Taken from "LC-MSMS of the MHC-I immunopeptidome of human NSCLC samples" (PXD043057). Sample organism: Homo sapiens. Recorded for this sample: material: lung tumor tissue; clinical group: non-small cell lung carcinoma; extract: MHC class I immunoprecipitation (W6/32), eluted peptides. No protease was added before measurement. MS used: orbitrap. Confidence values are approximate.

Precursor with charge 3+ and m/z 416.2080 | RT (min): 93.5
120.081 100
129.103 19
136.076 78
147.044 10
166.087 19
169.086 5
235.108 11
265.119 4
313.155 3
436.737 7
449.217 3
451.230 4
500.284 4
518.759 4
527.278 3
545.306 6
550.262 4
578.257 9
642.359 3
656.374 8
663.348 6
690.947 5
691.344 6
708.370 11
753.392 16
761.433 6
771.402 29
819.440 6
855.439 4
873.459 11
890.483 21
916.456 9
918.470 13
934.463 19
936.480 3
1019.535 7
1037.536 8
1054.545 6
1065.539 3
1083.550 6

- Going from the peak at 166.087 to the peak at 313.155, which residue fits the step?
  The spacing comes out at 147.068. That corresponds to phenylalanine (F), residue mass 147.068.

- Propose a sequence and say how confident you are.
  YEREIKDFF, probability 0.99

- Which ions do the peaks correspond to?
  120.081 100 Imm-F
129.103 19 ?
136.076 78 Imm-Y
147.044 10 ?
166.087 19 y1
169.086 5 ?
235.108 11 ?
265.119 4 a2
313.155 3 y2
436.737 7 ?
449.217 3 b3
451.230 4 ?
500.284 4 ?
518.759 4 ?
527.278 3 ?
545.306 6 ?
550.262 4 a4
578.257 9 b4
642.359 3 ?
656.374 8 ?
663.348 6 a5
690.947 5 ?
691.344 6 b5
708.370 11 ?
753.392 16 ?
761.433 6 ?
771.402 29 ?
819.440 6 b6
855.439 4 ?
873.459 11 ?
890.483 21 ?
916.456 9 b7-H2O
918.470 13 ?
934.463 19 b7
936.480 3 ?
1019.535 7 ?
1037.536 8 ?
1054.545 6 ?
1065.539 3 y8-H2O
1083.550 6 y8